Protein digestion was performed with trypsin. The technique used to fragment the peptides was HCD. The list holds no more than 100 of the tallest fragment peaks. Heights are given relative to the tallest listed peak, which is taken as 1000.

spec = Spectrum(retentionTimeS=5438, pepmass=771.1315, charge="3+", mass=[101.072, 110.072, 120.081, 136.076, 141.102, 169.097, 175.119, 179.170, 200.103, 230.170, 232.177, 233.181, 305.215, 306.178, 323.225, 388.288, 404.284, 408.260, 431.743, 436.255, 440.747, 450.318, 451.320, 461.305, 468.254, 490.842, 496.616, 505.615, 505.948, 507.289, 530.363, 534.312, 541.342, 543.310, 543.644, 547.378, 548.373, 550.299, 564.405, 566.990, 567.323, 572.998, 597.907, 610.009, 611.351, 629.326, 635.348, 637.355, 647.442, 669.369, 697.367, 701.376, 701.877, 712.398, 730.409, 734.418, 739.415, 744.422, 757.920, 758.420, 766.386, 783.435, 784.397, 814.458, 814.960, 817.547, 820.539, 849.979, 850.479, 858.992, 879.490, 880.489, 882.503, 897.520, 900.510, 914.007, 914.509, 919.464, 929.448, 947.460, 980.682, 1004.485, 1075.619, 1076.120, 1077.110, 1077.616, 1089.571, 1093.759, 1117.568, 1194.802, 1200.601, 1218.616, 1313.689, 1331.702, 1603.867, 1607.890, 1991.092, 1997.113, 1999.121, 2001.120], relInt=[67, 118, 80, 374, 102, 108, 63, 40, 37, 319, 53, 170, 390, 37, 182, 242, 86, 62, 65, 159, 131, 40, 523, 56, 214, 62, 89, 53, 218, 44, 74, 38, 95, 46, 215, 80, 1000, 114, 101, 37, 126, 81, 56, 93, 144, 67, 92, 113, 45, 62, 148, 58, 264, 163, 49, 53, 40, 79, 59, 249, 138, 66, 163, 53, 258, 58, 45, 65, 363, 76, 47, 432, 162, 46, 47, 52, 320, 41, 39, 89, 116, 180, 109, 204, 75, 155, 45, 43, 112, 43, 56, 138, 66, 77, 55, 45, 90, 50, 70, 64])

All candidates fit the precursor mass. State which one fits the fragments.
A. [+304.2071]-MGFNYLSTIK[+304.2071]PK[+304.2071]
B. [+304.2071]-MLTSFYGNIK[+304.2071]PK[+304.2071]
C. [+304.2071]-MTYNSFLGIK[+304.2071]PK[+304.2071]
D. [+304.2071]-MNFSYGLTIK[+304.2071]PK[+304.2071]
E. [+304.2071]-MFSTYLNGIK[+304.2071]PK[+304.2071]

Candidate D, [+304.2071]-MNFSYGLTIK[+304.2071]PK[+304.2071].

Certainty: 99%
Fragment assignments:
  120.081 F immonium
  136.076 Y immonium
  305.215 intact tag
  408.260 a1
  436.255 b1
  451.320 y1
  490.842 y3(2+)
  530.363 y2-H2O
  547.378 y4(2+)
  548.373 y2
  550.299 b2
  597.907 y5(2+)
  647.442 TIK[+304.2071] internal
  669.369 a3
  697.367 b3
  766.386 b4-H2O
  784.397 b4
  882.503 b10(2+)
  919.464 a5
  929.448 b5-H2O
  947.460 b5
  980.682 y3
  1004.485 b6
  1089.571 a7
  1093.759 y4
  1117.568 b7
  1194.802 y5
  1200.601 b8-H2O
  1218.616 b8
  1313.689 b9-H2O
  1331.702 b9